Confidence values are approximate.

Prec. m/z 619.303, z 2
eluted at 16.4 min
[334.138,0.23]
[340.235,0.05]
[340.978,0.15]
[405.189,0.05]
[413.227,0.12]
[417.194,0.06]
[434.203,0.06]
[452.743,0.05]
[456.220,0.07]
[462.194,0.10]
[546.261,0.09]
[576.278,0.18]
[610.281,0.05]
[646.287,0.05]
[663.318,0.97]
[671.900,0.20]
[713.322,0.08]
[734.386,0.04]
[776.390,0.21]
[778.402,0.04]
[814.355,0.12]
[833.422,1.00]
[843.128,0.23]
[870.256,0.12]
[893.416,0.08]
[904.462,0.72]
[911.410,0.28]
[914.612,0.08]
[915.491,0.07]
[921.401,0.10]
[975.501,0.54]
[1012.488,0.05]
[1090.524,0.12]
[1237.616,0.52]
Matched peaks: 413.227 y(3) +THR; 576.278 y(4) +Y; 663.318 y(5) +S; 776.390 y(6) +I; 833.422 y(7) +G; 904.462 y(8) +A; 452.743 y(8)^2; 975.501 y(9) +A; 1090.524 y(10) +D; 334.138 b(3) +FDA; 462.194 b(5) +AG; 646.287 y(5)-NH3; 434.203 a(5)
Best match: FDAAGISYTHR (confidence 0.99)
Formula: C55H80N16O17; Monoisotopic mass: 1236.5887 Da; Explained intensity: 63%; Order taken from the database: T9-R11

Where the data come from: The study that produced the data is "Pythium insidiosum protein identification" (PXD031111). Material from Pythium sp. PV So7 was analysed. The sample: strain: Pi-S; material: cell-free culture filtrate; medium: Sabouraud dextrose broth; time: 7 days; treatment: 37 °C (body temperature). The peptides come from proteins digested with trypsin. Instrument: Bruker Daltonics micrOTOF series.